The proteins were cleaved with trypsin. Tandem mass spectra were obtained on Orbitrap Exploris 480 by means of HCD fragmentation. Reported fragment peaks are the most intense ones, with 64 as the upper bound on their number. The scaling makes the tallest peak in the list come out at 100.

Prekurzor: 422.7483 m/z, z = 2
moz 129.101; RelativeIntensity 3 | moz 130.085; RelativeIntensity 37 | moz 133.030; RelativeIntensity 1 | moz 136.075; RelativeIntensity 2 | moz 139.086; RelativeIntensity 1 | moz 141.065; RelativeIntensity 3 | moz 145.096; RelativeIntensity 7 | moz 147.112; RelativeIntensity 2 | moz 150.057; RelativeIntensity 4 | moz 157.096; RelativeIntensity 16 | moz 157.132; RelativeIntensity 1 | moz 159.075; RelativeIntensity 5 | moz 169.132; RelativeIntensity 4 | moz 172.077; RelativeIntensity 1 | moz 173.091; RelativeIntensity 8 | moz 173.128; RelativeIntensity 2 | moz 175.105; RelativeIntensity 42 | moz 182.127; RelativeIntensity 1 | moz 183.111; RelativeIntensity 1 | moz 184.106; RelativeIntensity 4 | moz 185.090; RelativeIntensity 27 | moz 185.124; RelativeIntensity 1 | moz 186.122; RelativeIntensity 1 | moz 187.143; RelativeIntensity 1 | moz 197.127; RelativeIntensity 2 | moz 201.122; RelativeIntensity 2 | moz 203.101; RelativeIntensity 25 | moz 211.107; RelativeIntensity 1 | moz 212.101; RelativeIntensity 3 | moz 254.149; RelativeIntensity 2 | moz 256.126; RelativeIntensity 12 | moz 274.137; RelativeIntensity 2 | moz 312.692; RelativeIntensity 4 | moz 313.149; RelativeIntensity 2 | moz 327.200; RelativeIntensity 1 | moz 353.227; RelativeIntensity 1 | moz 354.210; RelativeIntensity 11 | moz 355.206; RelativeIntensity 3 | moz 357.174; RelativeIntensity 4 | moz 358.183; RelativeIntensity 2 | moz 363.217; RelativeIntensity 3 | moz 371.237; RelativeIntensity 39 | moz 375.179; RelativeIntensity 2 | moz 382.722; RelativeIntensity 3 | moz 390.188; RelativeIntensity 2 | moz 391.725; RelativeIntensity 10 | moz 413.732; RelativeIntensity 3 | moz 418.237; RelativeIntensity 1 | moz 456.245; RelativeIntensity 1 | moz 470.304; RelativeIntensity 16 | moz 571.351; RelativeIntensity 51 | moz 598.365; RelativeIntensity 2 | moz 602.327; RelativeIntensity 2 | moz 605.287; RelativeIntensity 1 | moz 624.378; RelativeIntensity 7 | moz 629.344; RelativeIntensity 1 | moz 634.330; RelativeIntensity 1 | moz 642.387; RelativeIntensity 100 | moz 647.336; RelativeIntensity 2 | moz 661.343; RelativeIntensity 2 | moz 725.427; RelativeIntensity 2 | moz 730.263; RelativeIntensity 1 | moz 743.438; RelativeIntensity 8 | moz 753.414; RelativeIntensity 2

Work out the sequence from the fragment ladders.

The precursor appears at m/z 422.7483 with charge 2+; its neutral mass is 843.482 Da.

The y series goes from the C-terminus, and its starting value is water plus a proton (19.018):
y(n) 371.237: +352.219 = an unresolved gap
y(n) 470.304: +99.067 = V
y(n) 571.351: +101.047 = T
y(n) 642.387: +71.036 = A
y(n) 743.438: +101.051 = T
Delta (MH+ - last y): 101.05 = T

Stepping through the b ions from the N-terminus, beginning from a proton (1.007):
b2 203.101: +202.094 = possibly A + M, or T + T
b3 274.137: +71.036 = A

Reading, N- to C-terminus: TTATV[352.219] (unresolved stretches are given as masses).

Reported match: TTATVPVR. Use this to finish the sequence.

PVR weighs 352.222, for the gap of 352.219.
Peptide mass: 843.481 Da (calculated).

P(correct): 0.99
Fragment matches: y6 at 642.387, y5 at 571.351, a2 at 175.105, y3 at 371.237, b2-H2O at 185.090, b2 at 203.101, y4 at 470.304, b3-H2O at 256.126, y3-NH3 at 354.210, y7 at 743.438, internal TA at 173.091, y6-H2O at 624.378, internal TA-CO at 145.096, b4-H2O at 357.174, internal VP-CO at 169.132, y6-H2O^2 at 312.692, y7-H2O^2 at 363.217, internal TV at 201.122, internal VP at 197.127, b3 at 274.137, internal TV-CO at 173.128, y7-H2O at 725.427, internal TV-H2O at 183.111, b5-H2O at 456.245, y3-H2O at 353.227